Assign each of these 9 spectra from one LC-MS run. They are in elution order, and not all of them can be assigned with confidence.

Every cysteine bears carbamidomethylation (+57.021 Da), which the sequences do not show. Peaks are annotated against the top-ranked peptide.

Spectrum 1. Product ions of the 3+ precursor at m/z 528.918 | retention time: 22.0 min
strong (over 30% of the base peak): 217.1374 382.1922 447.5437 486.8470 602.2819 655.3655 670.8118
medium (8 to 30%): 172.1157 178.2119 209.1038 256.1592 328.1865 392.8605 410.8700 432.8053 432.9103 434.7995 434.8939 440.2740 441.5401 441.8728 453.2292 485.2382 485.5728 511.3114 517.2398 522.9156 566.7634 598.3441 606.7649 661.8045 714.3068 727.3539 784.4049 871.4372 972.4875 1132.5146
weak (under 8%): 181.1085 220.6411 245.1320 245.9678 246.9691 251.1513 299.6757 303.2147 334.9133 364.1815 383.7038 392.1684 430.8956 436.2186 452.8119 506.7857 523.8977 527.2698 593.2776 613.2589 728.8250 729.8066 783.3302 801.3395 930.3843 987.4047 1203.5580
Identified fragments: 181.1085 (int(HA-CO)), 209.1038 (int(HA)), 217.1374 (a2), 220.6411 (y3^2), 245.1320 (b2), 251.1513 (int(LH)), 256.1592 (y4^2), 299.6757 (y5^2), 303.2147 (y2), 328.1865 (y6^2), 364.1815 (b3-H2O), 382.1922 (b3), 383.7038 (y7-H2O^2), 392.1684 (b7-H2O^2), 440.2740 (y3), 447.5437 (y12^3), 453.2292 (b4), 485.2382 (y13^3), 485.5728 (y13^3 isotope), 511.3114 (y4), 522.9156 (precursor-H2O^3), 566.7634 (y10^2), 593.2776 (y11-H2O^2), 598.3441 (y5), 602.2819 (y11^2), 613.2589 (b5), 655.3655 (y6), 661.8045 (y12-H2O^2), 670.8118 (y12^2), 714.3068 (b6), 727.3539 (y13^2), 783.3302 (b7-H2O), 784.4049 (y7), 801.3395 (b7), 871.4372 (y8), 930.3843 (b8), 972.4875 (y9), 987.4047 (b9), 1132.5146 (y10), 1203.5580 (y11)
Suggested sequence: MLHACTSEGSAHRK - near certain, 99%
Modifications: only the fixed ones | Stretches of unproven order: R13-K14

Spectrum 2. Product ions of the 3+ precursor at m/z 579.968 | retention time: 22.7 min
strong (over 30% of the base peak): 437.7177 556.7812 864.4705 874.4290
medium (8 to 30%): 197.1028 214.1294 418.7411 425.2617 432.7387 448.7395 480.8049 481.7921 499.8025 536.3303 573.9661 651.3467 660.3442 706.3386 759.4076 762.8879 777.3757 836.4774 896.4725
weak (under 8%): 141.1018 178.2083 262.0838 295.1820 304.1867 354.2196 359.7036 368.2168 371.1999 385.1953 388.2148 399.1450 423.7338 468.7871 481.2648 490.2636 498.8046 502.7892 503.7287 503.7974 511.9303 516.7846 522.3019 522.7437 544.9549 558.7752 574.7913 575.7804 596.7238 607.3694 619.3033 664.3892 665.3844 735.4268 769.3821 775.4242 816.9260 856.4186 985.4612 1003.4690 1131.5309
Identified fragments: 197.1028 (b2-NH3), 214.1294 (b2), 295.1820 (b6-H2O^2), 304.1867 (b6^2), 359.7036 (b8-NH3^2), 368.2168 (b8^2), 423.7338 (b9-H2O^2), 432.7387 (b9^2), 437.7177 (y8^2), 481.2648 (b10^2), 490.2636 (y4), 516.7846 (b11^2), 522.3019 (int(PPKAGA)), 536.3303 (b5), 573.9661 (precursor-H2O^3), 607.3694 (b6), 619.3033 (y5), 664.3892 (b7), 706.3386 (y6), 735.4268 (b8), 762.8879 (y15^2), 777.3757 (y7), 816.9260 (b16^2), 836.4774 (a9), 856.4186 (y8-H2O), 864.4705 (b9), 874.4290 (y8), 985.4612 (y9-H2O), 1003.4690 (y9), 1131.5309 (y11)
Suggested sequence: GRPPKAGAEPASEREVS - near certain, 99%
Modifications: none | Stretches of unproven order: G1-R2, P3-K5, R14-V16

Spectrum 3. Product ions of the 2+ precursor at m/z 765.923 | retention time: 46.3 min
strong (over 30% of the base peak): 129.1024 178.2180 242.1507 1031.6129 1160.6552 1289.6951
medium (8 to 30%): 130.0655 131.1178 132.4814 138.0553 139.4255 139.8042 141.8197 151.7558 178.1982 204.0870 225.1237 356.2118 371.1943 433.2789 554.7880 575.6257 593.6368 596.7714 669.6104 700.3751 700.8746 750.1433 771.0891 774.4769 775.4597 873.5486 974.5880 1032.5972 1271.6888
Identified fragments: 129.1024 (y1-H2O), 225.1237 (b2-NH3), 242.1507 (b2), 371.1943 (b3), 433.2789 (y4), 700.3751 (y13-H2O^2), 700.8746 (y13-NH3^2), 774.4769 (y7), 873.5486 (y8), 974.5880 (y9), 1031.6129 (y10), 1160.6552 (y11), 1271.6888 (y12-H2O), 1289.6951 (y12)
Suggested sequence: IQEEGTVVELTGKK - near certain, 99%
Modifications: none | Stretches of unproven order: I1-Q2, V8-L10, T11-K14

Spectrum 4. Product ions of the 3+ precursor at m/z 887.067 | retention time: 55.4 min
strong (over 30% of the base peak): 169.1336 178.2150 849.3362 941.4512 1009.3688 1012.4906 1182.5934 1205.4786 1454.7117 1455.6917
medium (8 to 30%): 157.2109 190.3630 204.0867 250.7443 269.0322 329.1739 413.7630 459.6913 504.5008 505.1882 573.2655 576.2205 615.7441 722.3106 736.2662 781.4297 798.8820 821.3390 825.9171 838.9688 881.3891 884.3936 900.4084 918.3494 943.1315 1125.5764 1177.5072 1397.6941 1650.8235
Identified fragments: 505.1882 (b8^2), 576.2205 (b5), 781.4297 (y6), 821.3390 (a7), 825.9171 (y15^2), 849.3362 (b7), 881.3891 (precursor-NH3^3), 941.4512 (y7), 1009.3688 (b8), 1012.4906 (y8), 1125.5764 (y9), 1182.5934 (y10), 1205.4786 (b10), 1397.6941 (y12), 1454.7117 (y13), 1650.8235 (y15)
Suggested sequence: GSRCDCICPVGSQGLACEVSYRK - very likely, 90%
Modifications: only the fixed ones | Stretches of unproven order: G1-D5, C6-I7, P9-V10, S12-Q13, E18-K23

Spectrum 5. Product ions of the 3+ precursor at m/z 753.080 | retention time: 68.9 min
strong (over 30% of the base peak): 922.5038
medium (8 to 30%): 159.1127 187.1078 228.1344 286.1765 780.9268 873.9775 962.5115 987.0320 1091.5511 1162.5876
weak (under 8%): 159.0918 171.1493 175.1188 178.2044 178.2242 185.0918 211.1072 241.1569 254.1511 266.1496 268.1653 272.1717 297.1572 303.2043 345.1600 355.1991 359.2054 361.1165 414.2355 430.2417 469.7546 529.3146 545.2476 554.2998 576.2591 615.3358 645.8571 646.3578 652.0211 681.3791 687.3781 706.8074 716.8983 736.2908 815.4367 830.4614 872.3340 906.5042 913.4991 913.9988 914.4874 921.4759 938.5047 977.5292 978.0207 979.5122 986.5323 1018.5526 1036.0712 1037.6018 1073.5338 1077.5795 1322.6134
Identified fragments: 159.1127 (a2), 175.1188 (y1), 185.0918 (int(PS)), 187.1078 (b2), 228.1344 (int(VQ)), 254.1511 (int(GPV)), 268.1653 (b3-H2O), 286.1765 (b3), 297.1572 (int(AAGP)), 414.2355 (b4), 469.7546 (y8^2), 645.8571 (y12^2), 646.3578 (y12^2 isotope), 681.3791 (y13^2), 716.8983 (y14^2), 780.9268 (y16^2), 830.4614 (y17^2), 873.9775 (y18^2), 913.4991 (y19-H2O^2), 913.9988 (y19-NH3^2), 921.4759 (y8-NH3), 922.5038 (y19^2), 938.5047 (y8), 977.5292 (y20-H2O^2), 978.0207 (y20-NH3^2), 986.5323 (y20^2), 987.0320 (y20^2 isotope), 1036.0712 (y21^2)
Suggested sequence: SVVQPSVGAAAGPVVPPCPGRVR - near certain, 99%
Modifications: only the fixed ones | Stretches of unproven order: S1-V2, G8-A9, G12-V15, P16-V22

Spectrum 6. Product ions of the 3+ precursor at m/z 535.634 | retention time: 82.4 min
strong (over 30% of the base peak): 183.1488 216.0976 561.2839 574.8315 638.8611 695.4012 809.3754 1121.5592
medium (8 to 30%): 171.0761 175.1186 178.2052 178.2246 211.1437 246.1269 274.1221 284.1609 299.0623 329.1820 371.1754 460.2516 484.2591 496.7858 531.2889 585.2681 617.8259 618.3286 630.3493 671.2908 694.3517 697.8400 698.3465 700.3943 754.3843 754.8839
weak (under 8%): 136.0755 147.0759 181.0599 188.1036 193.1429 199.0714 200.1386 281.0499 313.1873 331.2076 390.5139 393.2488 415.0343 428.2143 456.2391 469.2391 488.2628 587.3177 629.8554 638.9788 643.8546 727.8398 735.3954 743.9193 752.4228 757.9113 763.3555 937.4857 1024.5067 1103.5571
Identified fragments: 175.1186 (y1), 188.1036 (a2), 199.0714 (b2-NH3), 216.0976 (b2), 329.1820 (b3), 488.2628 (y4-NH3), 496.7858 (y8^2), 574.8315 (y10^2), 629.8554 (y11-H2O^2), 630.3493 (y11-NH3^2), 638.8611 (y11^2), 695.4012 (y12^2), 752.4228 (y13^2)
Suggested sequence: TNIQGVNLLFSSRR - very likely, 90%
Modifications: none | Stretches of unproven order: G5-V6, N7-R13

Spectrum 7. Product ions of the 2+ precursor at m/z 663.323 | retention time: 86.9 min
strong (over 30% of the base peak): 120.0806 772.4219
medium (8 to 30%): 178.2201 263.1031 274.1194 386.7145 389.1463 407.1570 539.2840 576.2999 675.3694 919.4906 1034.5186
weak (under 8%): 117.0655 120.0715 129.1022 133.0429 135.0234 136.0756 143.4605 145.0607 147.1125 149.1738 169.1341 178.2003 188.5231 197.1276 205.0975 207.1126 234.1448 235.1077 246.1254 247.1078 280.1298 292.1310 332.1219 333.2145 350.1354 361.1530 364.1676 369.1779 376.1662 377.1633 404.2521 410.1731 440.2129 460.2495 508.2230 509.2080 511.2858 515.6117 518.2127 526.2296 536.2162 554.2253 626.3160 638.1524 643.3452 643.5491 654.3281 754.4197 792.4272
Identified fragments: 117.0655 (a2), 120.0806 (immonium F), 129.1022 (y1-H2O), 145.0607 (b2), 147.1125 (y1), 169.1341 (int(PV-CO)), 197.1276 (int(PV)), 207.1126 (int(SF-CO)), 234.1448 (y2), 235.1077 (int(SF)), 263.1031 (int(FD)), 274.1194 (b3-H2O), 292.1310 (b3), 333.2145 (y3), 350.1354 (int(SFD)), 369.1779 (int(PVGD)), 386.7145 (y8^2), 389.1463 (b4-H2O), 404.2521 (y4), 407.1570 (b4), 410.1731 (int(FDF)), 440.2129 (int(PVGDA)), 460.2495 (y9^2), 526.2296 (a5), 536.2162 (b5-H2O), 539.2840 (int(PVGDAV)), 554.2253 (b5), 576.2999 (y6), 675.3694 (y7), 772.4219 (y8), 919.4906 (y9), 1034.5186 (y10)
Suggested sequence: GSFDFPVGDAVSK - near certain, 99%
Modifications: none | Stretches of unproven order: G1-S2, G8-D9

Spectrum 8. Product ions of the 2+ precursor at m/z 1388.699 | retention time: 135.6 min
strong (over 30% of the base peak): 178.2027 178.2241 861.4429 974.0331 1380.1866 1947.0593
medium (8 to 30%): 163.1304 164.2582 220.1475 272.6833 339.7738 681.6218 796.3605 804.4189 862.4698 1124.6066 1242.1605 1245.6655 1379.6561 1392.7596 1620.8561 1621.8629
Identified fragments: 804.4189 (y6), 861.4429 (y7), 974.0331 (y17^2), 1245.6655 (y11), 1380.1866 (precursor-NH3^2), 1392.7596 (y12), 1620.8561 (y14), 1621.8629 (y14 isotope), 1947.0593 (y17)
Suggested sequence: MYYSAVDPTKDIFTGLIGPMKICR - very likely, 90%
Modifications: only the fixed ones | Stretches of unproven order: M1-D7, P8-K10, D11-I12, T14-I17, P19-R24

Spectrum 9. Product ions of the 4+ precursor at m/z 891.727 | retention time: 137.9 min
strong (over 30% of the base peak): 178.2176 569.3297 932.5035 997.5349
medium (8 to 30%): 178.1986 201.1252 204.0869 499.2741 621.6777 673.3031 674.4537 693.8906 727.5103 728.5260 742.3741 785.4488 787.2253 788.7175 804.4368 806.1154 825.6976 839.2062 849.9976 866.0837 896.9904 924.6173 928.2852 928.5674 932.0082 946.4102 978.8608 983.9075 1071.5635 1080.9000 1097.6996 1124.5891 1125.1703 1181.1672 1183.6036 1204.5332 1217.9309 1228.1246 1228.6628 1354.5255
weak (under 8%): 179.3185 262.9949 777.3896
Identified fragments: 499.2741 (y9^2), 569.3297 (y5), 621.6777 (b19^3), 932.0082 (b19^2), 932.5035 (b27^3), 997.5349 (y9), 1183.6036 (b23-NH3^2)
Suggested sequence: AVHKAVLTIDEKGTEAAGAMFLEAIPMSIPPEVK - toss-up, 60%; something unlisted - toss-up, 40%

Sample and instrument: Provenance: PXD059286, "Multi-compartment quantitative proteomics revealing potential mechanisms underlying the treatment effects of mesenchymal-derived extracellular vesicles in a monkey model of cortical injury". Taxonomy: Macaca mulatta. Protease for the digest: trypsin. Fragmentation: HCD; instrument: Orbitrap Fusion Lumos.